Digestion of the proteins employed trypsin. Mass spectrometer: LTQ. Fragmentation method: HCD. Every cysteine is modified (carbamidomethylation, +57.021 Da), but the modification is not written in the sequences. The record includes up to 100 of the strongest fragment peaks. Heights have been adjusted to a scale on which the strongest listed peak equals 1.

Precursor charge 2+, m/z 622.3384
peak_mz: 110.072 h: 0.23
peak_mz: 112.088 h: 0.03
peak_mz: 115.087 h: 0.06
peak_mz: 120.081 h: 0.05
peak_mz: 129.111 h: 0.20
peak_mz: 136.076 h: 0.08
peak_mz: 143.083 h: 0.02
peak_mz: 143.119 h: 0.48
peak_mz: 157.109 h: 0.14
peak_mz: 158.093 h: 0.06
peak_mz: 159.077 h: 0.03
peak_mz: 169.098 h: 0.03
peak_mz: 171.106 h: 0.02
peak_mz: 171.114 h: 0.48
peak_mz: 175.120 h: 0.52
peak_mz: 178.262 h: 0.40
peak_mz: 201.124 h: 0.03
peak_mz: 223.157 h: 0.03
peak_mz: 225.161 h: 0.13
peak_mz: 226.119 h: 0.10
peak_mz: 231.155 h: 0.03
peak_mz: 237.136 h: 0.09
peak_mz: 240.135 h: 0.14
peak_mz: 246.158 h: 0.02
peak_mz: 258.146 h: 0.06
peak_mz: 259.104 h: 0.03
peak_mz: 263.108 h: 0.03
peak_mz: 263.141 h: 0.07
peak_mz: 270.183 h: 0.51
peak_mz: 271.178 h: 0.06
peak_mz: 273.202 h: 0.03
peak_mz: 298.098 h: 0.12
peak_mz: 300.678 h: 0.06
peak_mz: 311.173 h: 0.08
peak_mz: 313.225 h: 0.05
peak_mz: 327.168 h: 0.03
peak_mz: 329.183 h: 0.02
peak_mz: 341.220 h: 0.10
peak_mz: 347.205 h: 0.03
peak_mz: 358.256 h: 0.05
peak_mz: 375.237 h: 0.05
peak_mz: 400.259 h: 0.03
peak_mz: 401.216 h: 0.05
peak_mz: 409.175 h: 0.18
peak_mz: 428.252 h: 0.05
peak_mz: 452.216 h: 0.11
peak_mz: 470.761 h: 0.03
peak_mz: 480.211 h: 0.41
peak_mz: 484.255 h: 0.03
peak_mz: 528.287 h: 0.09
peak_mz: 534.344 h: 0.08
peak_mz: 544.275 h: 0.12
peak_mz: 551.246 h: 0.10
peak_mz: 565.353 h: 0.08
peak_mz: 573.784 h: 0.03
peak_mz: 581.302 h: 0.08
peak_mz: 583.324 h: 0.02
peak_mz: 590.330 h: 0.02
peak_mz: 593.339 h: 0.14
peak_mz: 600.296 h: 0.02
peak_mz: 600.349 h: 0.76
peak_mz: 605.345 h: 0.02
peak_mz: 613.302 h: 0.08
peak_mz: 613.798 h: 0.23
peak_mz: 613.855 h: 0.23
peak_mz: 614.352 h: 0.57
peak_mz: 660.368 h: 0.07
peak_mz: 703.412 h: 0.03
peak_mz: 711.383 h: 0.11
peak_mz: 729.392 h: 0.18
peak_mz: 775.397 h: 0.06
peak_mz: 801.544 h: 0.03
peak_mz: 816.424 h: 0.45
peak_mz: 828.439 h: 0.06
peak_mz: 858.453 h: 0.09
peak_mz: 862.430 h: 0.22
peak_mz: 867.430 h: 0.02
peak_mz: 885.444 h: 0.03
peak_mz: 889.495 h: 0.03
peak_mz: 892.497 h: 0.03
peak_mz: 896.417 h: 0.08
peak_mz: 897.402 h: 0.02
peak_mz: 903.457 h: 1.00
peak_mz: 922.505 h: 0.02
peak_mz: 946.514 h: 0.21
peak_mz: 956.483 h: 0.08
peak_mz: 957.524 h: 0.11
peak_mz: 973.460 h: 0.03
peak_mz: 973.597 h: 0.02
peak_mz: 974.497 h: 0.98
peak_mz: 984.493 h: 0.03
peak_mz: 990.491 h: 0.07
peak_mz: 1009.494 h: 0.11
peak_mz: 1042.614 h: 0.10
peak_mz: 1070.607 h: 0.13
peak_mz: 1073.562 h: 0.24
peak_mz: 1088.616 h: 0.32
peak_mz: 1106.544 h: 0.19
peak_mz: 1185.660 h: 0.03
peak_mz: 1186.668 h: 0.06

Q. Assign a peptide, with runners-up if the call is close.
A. GIVASSEPQSLR
Assignment confidence: very strong

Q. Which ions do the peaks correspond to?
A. y8 903.46; y9 974.50; y5 600.35; y1 175.12; b3 270.18; a2 143.12; b2 171.11; y7 816.42; y10 1073.56; y6 729.39; y1-H2O 157.11; internal VAS-H2O 240.14; y6-H2O 711.38; internal PQ 226.12; b4 341.22; internal QSL-H2O 311.17; internal VAS 258.15; y1-NH3 158.09; y2-NH3 271.18; b5 428.25; y3 375.24; a4 313.23; internal SL 201.12; internal AS 159.08; y8-H2O 885.44; a5 400.26; immonium R-NH3 112.09; y5-NH3 583.32; internal QSL 329.18
Looks chimeric with: RPVAGTEFVIR, 2+, precursor 622.86. Ions: y4 534.34; b8 858.45; y8 892.50; b9 957.52; b10 1070.61; y10 1088.62